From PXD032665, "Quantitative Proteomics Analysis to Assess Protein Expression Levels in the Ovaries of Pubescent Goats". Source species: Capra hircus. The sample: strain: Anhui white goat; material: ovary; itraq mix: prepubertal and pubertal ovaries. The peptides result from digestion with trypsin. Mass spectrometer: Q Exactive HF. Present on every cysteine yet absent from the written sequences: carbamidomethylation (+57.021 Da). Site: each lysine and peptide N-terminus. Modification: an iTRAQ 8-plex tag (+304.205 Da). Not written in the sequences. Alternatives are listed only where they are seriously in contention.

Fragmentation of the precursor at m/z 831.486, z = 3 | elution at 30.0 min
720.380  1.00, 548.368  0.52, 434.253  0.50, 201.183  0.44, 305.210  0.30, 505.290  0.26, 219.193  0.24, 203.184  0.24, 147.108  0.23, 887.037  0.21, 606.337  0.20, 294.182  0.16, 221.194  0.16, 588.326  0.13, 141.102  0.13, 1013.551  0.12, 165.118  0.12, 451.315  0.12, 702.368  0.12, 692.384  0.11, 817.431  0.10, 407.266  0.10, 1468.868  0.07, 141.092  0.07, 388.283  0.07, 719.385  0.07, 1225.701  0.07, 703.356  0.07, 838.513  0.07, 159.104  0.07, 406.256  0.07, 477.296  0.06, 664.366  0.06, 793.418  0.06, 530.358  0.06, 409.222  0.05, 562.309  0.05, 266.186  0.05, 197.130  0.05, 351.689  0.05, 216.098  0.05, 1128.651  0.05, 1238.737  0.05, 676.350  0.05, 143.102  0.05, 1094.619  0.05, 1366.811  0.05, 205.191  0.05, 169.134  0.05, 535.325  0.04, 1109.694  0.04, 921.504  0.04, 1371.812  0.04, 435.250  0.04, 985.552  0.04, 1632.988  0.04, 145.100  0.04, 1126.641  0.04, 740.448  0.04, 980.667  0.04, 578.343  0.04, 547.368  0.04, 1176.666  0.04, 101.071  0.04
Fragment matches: y1 +K at 451.315; y2 +P at 548.368; y3 +K at 980.667; y6 +QEE at 1366.811; y7(2+) +I at 740.448; y9(2+) +PV at 838.513; y10(2+) +P at 887.037; b1 +E at 434.253; b2 +A at 505.290; b3 +T at 606.337; b4 +N at 720.380; b5 +P at 817.431; b7 +PV at 1013.551; b8 +I at 1126.641; y2-H2O at 530.358; b3-H2O at 588.326; b4-H2O at 702.368; b4-NH3 at 703.356; a1 at 406.256; a2 at 477.296; a3 at 578.343; a4 at 692.384; a7 at 985.552; internal TN at 216.098; internal PPV at 294.182; internal PPVI at 407.266; internal PPVIQ at 535.325; internal PPVIQE at 664.366; immonium Q at 101.071; cleaved tag at 305.210
Interpretation: EATNPPVIQEEKPK (99%)
PTMs: only the fixed ones
Calculated monoisotopic mass: 2491.4414 Da
Observed mass: 2491.436 Da